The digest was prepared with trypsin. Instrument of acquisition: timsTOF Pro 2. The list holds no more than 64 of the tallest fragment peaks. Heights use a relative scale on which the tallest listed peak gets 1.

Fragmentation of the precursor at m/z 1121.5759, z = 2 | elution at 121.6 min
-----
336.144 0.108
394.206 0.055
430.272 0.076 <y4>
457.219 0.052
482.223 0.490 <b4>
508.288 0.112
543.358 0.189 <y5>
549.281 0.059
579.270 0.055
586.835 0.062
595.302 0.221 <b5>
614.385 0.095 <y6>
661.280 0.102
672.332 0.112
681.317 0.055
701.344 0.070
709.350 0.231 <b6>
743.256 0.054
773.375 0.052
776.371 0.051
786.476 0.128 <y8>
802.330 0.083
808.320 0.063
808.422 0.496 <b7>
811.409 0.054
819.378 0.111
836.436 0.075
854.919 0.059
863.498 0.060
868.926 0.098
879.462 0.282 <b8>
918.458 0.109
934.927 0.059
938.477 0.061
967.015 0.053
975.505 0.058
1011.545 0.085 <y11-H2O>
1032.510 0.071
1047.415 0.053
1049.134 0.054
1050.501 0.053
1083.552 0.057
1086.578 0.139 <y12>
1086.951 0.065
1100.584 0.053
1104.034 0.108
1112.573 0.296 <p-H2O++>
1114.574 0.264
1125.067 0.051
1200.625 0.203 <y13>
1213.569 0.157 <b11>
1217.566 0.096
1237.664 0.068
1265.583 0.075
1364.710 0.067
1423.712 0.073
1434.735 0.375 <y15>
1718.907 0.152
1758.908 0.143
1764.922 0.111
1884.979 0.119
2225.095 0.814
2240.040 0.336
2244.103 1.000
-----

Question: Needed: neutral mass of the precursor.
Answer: M = (m/z − 1.00728) × 2 = 2241.137 Da.

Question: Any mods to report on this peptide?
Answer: Reportable modification: yes; cyclisation to pyroglutamate on the N-terminus.

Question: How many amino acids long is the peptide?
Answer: Residue count: 22.

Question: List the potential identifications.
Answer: (pyro)-QLQELNVAYNGAGDTAALALAR
Assignment confidence: secure

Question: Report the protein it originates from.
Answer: NLR family member X1 (NLRX1, Q86UT6), residues 836 to 857.

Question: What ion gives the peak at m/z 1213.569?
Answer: The peak at m/z 1213.569 comes from b11, that is, the first 11 residues (QLQELNVAYNG), charge 1+.

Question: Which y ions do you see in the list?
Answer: y4, y5, y6, y8, y12, y13 and y15.